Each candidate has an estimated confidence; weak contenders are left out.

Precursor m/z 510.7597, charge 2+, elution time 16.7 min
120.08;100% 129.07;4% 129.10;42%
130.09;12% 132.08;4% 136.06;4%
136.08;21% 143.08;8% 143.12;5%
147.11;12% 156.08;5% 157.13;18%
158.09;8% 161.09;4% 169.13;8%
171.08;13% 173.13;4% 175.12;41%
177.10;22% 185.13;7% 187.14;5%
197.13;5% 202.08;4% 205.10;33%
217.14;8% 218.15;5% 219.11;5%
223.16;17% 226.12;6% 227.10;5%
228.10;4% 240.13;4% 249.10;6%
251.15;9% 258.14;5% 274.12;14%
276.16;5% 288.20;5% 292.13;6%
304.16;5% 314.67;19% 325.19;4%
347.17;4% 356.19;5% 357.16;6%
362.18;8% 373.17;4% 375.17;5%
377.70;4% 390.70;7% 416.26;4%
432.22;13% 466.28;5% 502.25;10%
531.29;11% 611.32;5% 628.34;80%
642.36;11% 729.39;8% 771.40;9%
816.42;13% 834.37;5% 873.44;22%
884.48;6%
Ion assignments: 120.08: imm(F) | 628.34: y5 | 175.12: y1 | 205.10: b2 | 873.44: y8 | 177.10: a2 | 314.67: y5++ | 274.12: b3-H2O | 816.42: y7 | 432.22: y3 | 531.29: y4 | 502.25: precursor-NH3++ | 158.09: y1-NH3 | 729.39: y6 | 169.13: int(PV-CO) | 292.13: b3 | 304.16: y2 | 375.17: b4-H2O | 197.13: int(PV) | 611.32: y5-NH3 | 356.19: y6-H2O++ | 325.19: int(PVQ)
Top candidate: FGSTPVQER 0.99
Mods: none
Formula: C44H69N13O15
Matched intensity: 57%
Backbone bonds with an ion: 8 of 8
Protein match: Pantetheinase (Vnn1, Q9Z0K8)
Position in protein: 117-125

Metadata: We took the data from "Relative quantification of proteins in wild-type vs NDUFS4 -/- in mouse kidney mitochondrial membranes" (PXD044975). Sample from Mus musculus. The peptides come from proteins digested with trypsin. How were the spectra acquired? On Q Exactive HF, using HCD.